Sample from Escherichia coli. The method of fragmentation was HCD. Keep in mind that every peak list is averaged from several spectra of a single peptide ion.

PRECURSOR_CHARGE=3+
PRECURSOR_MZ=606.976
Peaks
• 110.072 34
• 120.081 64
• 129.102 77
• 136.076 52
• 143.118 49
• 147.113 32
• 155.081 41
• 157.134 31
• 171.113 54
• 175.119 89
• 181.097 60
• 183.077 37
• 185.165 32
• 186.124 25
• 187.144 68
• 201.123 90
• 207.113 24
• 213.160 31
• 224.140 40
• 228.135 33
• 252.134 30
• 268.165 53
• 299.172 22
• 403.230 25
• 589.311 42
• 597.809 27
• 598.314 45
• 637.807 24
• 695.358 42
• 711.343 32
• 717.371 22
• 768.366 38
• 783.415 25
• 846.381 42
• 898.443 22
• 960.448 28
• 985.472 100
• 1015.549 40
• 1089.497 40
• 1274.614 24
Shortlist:
  VAINFGKENEQWLDR [0.99]
Modified residues: none; Chemical formula: C81H123N23O25; Calculated monoisotopic mass: 1817.9060 Da; Share of listed intensity explained: 33%; Bond coverage: 10 of 14; Taxon: Escherichia coli; Residues whose order the peaks leave open: V1-A2, G6-K7, N9-E10, L13-D14
Identified fragments: y1 = 175.119, y3 = 403.230, y4 = 589.311, y5 = 717.371, y7 = 960.448, y8 = 1089.497, y10 = 1274.614, y10(2+) = 637.807, y11(2+) = 711.343, y12(2+) = 768.366, b2 = 171.113, a2 = 143.118, int(AIN) = 299.172, imm(F) = 120.081